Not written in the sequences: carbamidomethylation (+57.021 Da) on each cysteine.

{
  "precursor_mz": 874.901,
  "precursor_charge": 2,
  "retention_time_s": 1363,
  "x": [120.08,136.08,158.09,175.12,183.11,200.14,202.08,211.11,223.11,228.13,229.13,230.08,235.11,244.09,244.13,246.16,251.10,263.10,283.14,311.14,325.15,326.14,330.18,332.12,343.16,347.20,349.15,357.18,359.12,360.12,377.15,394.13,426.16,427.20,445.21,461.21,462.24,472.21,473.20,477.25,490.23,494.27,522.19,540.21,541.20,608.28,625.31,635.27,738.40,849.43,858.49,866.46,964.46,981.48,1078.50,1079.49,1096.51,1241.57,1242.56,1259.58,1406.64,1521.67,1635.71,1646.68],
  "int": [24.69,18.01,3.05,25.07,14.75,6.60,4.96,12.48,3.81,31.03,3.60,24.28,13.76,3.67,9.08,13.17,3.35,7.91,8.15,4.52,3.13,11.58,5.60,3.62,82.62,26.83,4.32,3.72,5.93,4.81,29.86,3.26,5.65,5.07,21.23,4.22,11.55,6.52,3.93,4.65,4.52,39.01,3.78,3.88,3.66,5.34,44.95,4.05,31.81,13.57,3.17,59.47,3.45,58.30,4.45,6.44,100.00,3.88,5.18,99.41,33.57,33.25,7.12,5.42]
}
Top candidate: INDFYDDQLMFTAR [secure, 99%]
Modifications: none
Theoretical neutral mass: 1747.7876 Da
Matched intensity: 90%
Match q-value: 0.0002
Source protein: Outer membrane protein beta-barrel domain-containing protein (VC_1154, Q9KSV2)
Protein positions: 166-179
Neutral mass: 1747.787 Da
Residues whose order the peaks leave open: none
Peak labels:
ion	m/z
y_9	1096.51
y_10	1259.58
b_3	343.16
y_7	866.46
y_8	981.48
y_5	625.31
y_4	494.27
y_11	1406.64
y_12	1521.67
y_6	738.40
b_2	228.13
NDF internal	377.15
y_3	347.20
y_1	175.12
F immonium	120.08
ND internal	230.08
Y immonium	136.08
DF-CO internal	235.11
y_7-NH3	849.43
y_2	246.16
b_2-NH3	211.11
b_3-NH3	326.14
a_4	462.24
FY-CO internal	283.14
DF internal	263.10
y_13	1635.71
a_2	200.14
DDQL internal	472.21
y_9-NH3	1079.49
DFY internal	426.16
y_3-NH3	330.18
y_10-H2O isotope	1242.56
ND-CO internal	202.08
y_4-NH3	477.25
FY internal	311.14
b_4	490.23
y_9-H2O	1078.50
b_4-NH3	473.20
NDFY internal	540.21
y_10-H2O	1241.57
YDDQ internal	522.19
DQL internal	357.18
DQ internal	244.09
DFYD internal	541.20
y_8-NH3	964.46
YDD internal	394.13
b_3-H2O	325.15
y_1-NH3	158.09

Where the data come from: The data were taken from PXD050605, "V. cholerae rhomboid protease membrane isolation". The biological material was derived from Vibrio cholerae O1 biovar El Tor str. N16961. Cleavage enzyme: trypsin. Which instrument? Orbitrap Fusion Lumos.